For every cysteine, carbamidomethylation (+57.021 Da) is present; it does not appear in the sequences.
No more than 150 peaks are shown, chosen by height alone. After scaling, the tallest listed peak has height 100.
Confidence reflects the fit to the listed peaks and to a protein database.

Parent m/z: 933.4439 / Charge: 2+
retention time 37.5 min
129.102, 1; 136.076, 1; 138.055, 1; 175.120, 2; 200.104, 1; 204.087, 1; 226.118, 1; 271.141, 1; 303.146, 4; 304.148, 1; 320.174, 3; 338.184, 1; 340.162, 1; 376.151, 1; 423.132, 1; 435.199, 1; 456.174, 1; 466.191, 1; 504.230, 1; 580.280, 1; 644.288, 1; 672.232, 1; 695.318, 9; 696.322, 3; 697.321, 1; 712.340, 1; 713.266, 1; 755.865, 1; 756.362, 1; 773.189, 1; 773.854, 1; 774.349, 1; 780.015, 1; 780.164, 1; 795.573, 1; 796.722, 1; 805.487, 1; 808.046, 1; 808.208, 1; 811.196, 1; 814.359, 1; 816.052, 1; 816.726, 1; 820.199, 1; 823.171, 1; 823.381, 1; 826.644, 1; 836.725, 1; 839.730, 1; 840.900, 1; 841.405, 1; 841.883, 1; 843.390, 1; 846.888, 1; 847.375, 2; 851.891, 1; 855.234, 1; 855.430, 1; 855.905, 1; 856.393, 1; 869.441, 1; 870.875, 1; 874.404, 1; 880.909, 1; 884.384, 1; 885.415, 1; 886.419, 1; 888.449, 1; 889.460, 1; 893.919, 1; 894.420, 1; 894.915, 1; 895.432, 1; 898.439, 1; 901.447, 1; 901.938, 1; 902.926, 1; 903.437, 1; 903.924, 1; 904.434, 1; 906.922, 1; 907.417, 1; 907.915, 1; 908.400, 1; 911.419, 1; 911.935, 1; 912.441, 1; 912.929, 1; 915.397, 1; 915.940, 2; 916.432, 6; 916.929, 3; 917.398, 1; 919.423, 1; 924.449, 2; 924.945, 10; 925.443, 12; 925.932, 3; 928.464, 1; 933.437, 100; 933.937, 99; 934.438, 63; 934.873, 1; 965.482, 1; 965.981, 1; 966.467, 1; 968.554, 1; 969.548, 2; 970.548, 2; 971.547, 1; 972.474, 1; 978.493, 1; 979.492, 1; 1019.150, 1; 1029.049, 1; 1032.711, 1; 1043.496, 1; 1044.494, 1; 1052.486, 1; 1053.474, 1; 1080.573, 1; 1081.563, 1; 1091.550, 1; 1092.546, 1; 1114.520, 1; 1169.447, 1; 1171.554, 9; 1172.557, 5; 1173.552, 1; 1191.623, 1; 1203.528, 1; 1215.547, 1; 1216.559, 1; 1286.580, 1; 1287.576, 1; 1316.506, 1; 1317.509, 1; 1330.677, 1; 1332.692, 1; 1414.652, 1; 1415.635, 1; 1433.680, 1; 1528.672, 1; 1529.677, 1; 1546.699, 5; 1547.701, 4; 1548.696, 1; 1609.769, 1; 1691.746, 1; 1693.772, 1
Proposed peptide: YRPYDGAASAYAQNYR (90%)
Modified residues: none | Mass error: +12.8 ppm | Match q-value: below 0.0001 | Order not fixed by the main ion series: Y1-R2, P3-D5, G6-A7, S9-A10
Matched peaks:
  136.08 imm(Y)
  175.12 y1
  200.10 int GAA
  303.15 b2-NH3
  304.15 b2-NH3 M+1
  320.17 b2
  338.18 y2
  376.15 int PYD
  435.20 y3-NH3
  695.32 b5
  696.32 b5 M+1
  697.32 b5 M+2
  773.85 y14²⁺
  774.35 y14²⁺ M+1
  823.38 b7
  843.39 y15-NH3²⁺
  894.42 b8
  933.44 prec²⁺
  933.94 prec²⁺ M+1
  934.44 prec²⁺ M+2
  1043.50 y9
  1044.49 y9 M+1
  1052.49 b10
  1171.55 y11
  1172.56 y11 M+1
  1173.55 y11 M+2
  1215.55 b11
  1216.56 b11 M+1
  1286.58 b12
  1287.58 b12 M+1
  1414.65 b13
  1529.68 y14-NH3
  1546.70 y14
  1547.70 y14 M+1
  1548.70 y14 M+2
  1691.75 b15

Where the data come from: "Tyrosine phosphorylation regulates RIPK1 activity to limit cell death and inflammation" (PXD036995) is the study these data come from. The sample analysed here came from Homo sapiens. Conditions of this sample: strain: HEK293T; material: cells; genotype: overexpression of Flag-tagged human RIPK1; treatment: anti-Flag pull-down of Flag-RIPK1; extract: anti-Flag immunoprecipitate, in-gel tryptic digest. Enzyme: trypsin. Note that the data were acquired on Orbitrap Fusion with HCD fragmentation.